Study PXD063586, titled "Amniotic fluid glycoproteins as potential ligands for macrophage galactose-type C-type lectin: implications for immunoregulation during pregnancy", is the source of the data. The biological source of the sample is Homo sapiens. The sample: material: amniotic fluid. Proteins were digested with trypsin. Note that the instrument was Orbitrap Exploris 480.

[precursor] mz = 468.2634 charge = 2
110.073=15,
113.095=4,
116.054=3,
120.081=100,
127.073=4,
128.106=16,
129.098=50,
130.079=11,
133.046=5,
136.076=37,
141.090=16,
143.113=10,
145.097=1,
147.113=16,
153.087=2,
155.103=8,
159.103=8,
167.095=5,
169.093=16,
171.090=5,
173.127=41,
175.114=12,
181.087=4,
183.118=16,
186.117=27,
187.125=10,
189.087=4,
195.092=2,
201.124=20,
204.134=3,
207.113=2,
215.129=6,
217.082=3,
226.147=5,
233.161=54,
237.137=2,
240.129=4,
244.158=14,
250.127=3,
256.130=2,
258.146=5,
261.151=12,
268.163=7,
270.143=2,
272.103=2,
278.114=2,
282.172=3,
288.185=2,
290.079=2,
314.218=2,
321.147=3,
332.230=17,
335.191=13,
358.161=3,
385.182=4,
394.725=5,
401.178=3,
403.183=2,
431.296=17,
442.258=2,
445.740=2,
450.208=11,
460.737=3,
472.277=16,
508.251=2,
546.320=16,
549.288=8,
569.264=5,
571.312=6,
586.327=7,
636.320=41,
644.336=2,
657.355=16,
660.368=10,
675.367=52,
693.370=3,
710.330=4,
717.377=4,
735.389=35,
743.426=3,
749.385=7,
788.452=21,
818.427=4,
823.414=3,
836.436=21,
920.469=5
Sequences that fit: {"FLEDVK(cam)K": "likely, 75%", "something else": "long shot, 25%"}
Observed mass: 934.512 Da
Peak identities: y1 = 147.11, y2 = 332.23, y3 = 431.30, y4 = 546.32, y5 = 675.37, y6 = 788.45, y6++ = 394.73, y2-H2O = 314.22, y5-H2O = 657.36, a2 = 233.16, LED internal = 358.16, F immonium = 120.08